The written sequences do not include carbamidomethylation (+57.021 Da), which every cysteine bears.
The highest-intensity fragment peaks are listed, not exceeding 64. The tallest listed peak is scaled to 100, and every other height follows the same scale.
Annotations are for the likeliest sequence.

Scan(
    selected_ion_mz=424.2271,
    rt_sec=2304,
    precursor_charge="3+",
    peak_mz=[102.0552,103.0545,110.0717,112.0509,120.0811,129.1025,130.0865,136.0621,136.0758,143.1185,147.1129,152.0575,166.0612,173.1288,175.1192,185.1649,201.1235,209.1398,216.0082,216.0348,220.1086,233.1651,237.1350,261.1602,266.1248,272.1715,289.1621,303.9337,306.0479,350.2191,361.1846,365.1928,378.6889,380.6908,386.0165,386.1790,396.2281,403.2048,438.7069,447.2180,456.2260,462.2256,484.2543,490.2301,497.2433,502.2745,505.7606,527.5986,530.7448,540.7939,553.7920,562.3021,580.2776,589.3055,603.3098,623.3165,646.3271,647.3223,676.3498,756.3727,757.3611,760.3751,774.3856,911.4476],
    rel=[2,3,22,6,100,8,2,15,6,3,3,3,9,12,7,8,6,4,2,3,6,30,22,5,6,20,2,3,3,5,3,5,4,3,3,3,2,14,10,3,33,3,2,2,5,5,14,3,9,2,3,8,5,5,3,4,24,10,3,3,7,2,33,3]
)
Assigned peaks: [(110.07, "immonium H"), (120.08, "immonium F"), (175.12, "y1"), (209.14, "int. VH-CO"), (233.17, "a2"), (237.14, "int. VH"), (261.16, "b2"), (266.12, "int. HQ"), (289.16, "y2"), (350.22, "int. LVH"), (365.19, "int. VHQ"), (378.69, "y7-H2O++"), (386.18, "y3-NH3"), (403.20, "y3"), (447.22, "y8-H2O++"), (456.23, "y8++"), (497.24, "y9-NH3++"), (502.27, "y4"), (505.76, "y9++"), (553.79, "y10-NH3++"), (562.30, "y10++"), (589.31, "y5"), (646.33, "y6"), (756.37, "y7-H2O"), (757.36, "y7-NH3"), (774.39, "y7"), (911.45, "y8")]
Match: FLVHQGSVNNR (99%)
PTMs: none | Elemental formula: C55H87N19O16 | Mass error: +1.3 ppm | Matched intensity: 66% | Source protein: Collagen alpha-4(VI) chain (Col6a4, A2AX52) | Location: 1287-1297 | Order taken from the database: none

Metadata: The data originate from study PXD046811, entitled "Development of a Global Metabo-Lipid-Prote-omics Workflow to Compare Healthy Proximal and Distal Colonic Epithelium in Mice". The specimen is from Mus musculus. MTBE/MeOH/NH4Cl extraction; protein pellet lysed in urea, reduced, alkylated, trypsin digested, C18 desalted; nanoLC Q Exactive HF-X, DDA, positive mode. Sample conditions: genotype: wild type; health: healthy. The proteins underwent trypsin digestion. Fragmentation was carried out by HCD, with Q Exactive HF-X as the instrument.